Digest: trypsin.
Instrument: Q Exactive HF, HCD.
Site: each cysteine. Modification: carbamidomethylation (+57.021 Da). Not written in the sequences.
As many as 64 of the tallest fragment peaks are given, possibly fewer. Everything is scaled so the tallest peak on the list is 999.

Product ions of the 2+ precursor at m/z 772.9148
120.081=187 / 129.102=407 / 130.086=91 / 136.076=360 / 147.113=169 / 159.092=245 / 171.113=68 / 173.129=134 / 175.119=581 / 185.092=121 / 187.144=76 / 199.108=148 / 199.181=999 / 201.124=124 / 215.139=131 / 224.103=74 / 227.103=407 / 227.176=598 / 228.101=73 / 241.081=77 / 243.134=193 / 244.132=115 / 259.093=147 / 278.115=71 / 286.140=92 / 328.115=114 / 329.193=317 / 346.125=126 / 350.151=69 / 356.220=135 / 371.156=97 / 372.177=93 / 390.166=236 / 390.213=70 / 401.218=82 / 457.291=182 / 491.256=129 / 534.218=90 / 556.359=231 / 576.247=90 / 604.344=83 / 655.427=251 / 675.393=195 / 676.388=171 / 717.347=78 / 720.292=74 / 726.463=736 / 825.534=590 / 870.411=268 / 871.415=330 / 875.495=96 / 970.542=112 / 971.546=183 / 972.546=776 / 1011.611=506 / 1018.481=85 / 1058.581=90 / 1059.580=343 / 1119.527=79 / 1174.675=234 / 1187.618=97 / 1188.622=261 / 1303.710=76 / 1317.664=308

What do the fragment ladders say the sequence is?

At charge 2+, a precursor m/z of 772.9148 gives a neutral mass of 1543.815 Da.

Start at 19.018 (water plus a proton) and follow the y series from the C-terminus:
y1 175.119: +156.101 = R
y3 329.193: +154.074 = a gap that could be G + P
y4 457.291: +128.098 = K
y5 556.359: +99.068 = V
y6 655.427: +99.068 = V
y7 726.463: +71.036 = A
y8 825.534: +99.071 = V
y9 1011.611: +186.077 = W
y10 1174.675: +163.064 = Y
y11 1303.710: +129.035 = E
The last y ion falls 241.11 short of MH+, which corresponds to an unresolved gap

The b series is read from the N-terminus and starts from a proton (1.007):
b? 371.156: +370.149 = an unresolved gap
b? 534.218: +163.062 = Y
b? 720.292: +186.074 = W

Reading, N- to C-terminus: <gap 241.11>EYWVAVVK<gap 154.074>R (unresolved stretches are given as masses).

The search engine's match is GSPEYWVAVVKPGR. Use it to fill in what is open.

- GSP: calculated 241.106, observed 241.11
- PG: calculated 154.074, observed 154.074
Peptide mass: 1543.815 Da (calculated).

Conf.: 0.99
Fragment annotation: y7 (726.463); y8 (825.534); y1 (175.119); y9 (1011.611); imm(Y) (136.076); y3 (329.193); y6 (655.427); imm(W) (159.092); internal PEY (390.166); y10 (1174.675); y5 (556.359); y4 (457.291); b4 (371.156); b5 (534.218); internal PEYW (576.247); y11 (1303.710); b3-H2O (224.103); b6 (720.292)